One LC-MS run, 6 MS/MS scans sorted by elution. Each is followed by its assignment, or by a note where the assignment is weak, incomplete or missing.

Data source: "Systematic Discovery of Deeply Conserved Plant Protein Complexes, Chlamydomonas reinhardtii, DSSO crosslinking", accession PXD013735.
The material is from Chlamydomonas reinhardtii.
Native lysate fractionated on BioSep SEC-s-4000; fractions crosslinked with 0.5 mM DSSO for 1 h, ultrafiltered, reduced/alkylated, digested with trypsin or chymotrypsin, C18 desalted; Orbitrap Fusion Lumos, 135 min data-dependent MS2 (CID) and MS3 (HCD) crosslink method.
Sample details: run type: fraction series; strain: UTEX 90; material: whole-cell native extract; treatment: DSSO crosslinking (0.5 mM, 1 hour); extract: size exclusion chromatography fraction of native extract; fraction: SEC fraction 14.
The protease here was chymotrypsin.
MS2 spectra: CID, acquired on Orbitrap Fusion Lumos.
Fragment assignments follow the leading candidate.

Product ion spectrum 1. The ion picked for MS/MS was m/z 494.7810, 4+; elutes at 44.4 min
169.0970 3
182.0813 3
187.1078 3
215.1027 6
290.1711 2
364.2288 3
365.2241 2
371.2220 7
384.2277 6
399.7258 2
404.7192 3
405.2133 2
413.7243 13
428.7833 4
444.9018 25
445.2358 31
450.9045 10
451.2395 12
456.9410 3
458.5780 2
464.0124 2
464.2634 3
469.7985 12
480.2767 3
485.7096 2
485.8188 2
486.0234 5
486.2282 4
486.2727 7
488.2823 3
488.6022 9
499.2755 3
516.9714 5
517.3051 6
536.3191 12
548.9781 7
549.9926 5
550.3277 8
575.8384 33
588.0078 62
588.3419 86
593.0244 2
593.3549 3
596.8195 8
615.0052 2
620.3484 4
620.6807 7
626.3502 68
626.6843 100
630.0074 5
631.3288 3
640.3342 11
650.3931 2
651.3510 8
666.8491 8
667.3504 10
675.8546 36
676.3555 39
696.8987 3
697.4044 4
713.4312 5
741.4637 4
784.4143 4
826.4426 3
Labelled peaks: [(187.1078, "a2"), (215.1027, "b2"), (384.2277, "y10+++"), (404.7192, "b7-H2O++"), (405.2133, "b7-NH3++"), (413.7243, "b7++"), (469.7985, "y8++"), (516.9714, "y13+++"), (517.3051, "y13+++ M+1"), (549.9926, "y14+++"), (550.3277, "y14+++ M+1"), (575.8384, "y10++"), (588.0078, "y15+++"), (588.3419, "y15+++ M+1"), (626.3502, "y16+++"), (626.6843, "y16+++ M+1"), (696.8987, "y12++"), (697.4044, "b6"), (826.4426, "b7")]
Best hit: VDNVRIEPDGQRPRVIL (near certain, 99%)
Error: -0.7 ppm

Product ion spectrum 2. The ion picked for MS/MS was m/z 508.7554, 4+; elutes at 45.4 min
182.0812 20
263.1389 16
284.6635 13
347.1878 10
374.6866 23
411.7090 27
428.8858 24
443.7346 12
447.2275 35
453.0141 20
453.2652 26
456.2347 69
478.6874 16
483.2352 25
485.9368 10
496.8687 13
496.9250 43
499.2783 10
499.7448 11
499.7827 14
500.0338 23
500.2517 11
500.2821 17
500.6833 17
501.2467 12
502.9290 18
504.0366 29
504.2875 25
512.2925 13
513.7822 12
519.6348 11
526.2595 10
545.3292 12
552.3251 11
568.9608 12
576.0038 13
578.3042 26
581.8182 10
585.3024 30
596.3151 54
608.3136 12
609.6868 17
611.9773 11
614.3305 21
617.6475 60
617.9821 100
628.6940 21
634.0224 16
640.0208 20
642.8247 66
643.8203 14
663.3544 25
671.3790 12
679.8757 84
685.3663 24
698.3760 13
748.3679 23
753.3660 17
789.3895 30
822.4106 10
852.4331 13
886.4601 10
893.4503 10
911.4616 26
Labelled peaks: [(182.0812, "y1"), (374.6866, "y5++"), (428.8858, "b11+++"), (483.2352, "b12+++"), (513.7822, "b9++"), (578.3042, "b10++"), (585.3024, "y4"), (617.6475, "b15+++"), (617.9821, "b15+++ M+1"), (642.8247, "b11++"), (748.3679, "y5"), (852.4331, "b14++")]
Best hit: LRKPSDVTEEEYQKFY (very likely, 90%)
Error: -1.2 ppm

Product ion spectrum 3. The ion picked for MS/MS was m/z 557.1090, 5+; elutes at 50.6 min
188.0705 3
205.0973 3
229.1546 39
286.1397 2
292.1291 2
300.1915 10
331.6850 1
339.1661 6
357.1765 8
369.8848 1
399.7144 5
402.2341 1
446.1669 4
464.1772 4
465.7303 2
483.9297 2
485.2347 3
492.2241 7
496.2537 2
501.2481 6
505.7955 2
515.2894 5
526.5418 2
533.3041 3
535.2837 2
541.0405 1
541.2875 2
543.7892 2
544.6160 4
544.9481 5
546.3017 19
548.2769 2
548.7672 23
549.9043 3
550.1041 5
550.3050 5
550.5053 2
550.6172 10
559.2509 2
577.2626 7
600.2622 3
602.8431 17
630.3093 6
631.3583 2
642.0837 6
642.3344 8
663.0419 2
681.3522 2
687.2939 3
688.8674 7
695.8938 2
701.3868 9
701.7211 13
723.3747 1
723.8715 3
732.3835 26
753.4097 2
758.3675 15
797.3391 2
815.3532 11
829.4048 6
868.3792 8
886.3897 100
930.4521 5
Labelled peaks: [(331.6850, "y6-H2O++"), (369.8848, "b11+++"), (402.2341, "b12+++"), (505.7955, "b10++"), (515.2894, "y5-H2O"), (533.3041, "y5"), (602.8431, "b12++"), (663.0419, "b19+++"), (701.3868, "b20+++"), (701.7211, "b20+++ M+1"), (723.8715, "y13-H2O++")]
Best hit: VAAARQRSGLPPIQAKDVQDFGTSRL (toss-up, 60%)

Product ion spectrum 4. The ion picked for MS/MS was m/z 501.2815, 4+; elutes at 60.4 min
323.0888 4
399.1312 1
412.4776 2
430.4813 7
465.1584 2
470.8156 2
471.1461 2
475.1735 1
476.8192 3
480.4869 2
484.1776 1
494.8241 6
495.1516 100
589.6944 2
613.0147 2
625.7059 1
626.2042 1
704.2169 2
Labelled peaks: [(412.4776, "y14++++"), (613.0147, "b16+++")]
Best hit: NIKRQGIQELQAKLDTF (toss-up, 60%)

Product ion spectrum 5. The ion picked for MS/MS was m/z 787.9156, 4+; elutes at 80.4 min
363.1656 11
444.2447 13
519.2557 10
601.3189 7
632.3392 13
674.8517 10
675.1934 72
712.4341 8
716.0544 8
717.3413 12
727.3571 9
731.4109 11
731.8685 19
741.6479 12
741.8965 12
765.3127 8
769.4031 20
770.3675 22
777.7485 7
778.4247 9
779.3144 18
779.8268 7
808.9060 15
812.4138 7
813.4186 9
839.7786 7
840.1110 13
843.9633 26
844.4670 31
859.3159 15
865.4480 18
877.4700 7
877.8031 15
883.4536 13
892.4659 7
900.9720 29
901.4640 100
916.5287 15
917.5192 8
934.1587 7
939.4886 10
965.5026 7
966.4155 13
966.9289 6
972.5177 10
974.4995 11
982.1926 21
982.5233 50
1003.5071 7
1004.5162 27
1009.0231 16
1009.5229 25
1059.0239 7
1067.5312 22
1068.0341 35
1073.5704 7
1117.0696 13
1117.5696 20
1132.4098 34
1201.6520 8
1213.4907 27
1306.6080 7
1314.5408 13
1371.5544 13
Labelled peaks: [(444.2447, "int ESVK"), (519.2557, "y4"), (601.3189, "b11-H2O++"), (632.3392, "y5"), (674.8517, "b12++"), (731.4109, "y6"), (731.8685, "b13++"), (777.7485, "y22+++"), (808.9060, "b15++"), (839.7786, "b24+++"), (840.1110, "b24+++ M+1"), (843.9633, "y16++"), (844.4670, "y16++ M+1"), (865.4480, "b16++"), (877.4700, "b25+++"), (877.8031, "b25+++ M+1"), (900.9720, "b17++"), (916.5287, "y8"), (939.4886, "b27+++"), (965.5026, "y18++"), (974.4995, "b18++"), (982.1926, "b28+++"), (982.5233, "b28+++ M+1"), (1004.5162, "b9"), (1009.0231, "y19++"), (1009.5229, "y19++ M+1"), (1059.0239, "b20-NH3++"), (1067.5312, "b20++"), (1068.0341, "b20++ M+1"), (1117.0696, "b21++"), (1117.5696, "b21++ M+1"), (1201.6520, "y11")]
Best hit: FSNAIRESVKSENPGIAFGEVGKVIGEKW (near certain, 99%)
Error: -0.6 ppm

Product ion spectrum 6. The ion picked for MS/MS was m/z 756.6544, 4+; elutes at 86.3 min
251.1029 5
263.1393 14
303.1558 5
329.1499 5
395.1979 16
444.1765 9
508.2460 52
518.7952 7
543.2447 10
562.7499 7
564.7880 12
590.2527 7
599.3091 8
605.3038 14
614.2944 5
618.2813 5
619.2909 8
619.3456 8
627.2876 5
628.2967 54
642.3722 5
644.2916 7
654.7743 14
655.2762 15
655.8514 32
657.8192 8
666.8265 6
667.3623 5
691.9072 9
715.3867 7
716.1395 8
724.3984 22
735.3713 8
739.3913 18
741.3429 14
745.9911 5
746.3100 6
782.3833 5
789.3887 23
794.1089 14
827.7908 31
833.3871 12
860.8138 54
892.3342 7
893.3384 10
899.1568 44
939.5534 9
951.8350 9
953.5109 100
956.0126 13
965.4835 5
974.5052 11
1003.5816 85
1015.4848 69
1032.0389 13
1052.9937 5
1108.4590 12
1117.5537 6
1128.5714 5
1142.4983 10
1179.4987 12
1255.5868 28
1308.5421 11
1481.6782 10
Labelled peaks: [(329.1499, "y2"), (444.1765, "y3"), (543.2447, "y4"), (644.2916, "y5"), (794.1089, "b23+++"), (827.7908, "b24+++"), (860.8138, "b25+++"), (899.1568, "b26+++"), (951.8350, "y26+++"), (953.5109, "b27+++"), (956.0126, "b19++")]
Best hit: AVVGDGFNTIRTGRANPAILDKITVDYF (very likely, 90%)
Error: +0.3 ppm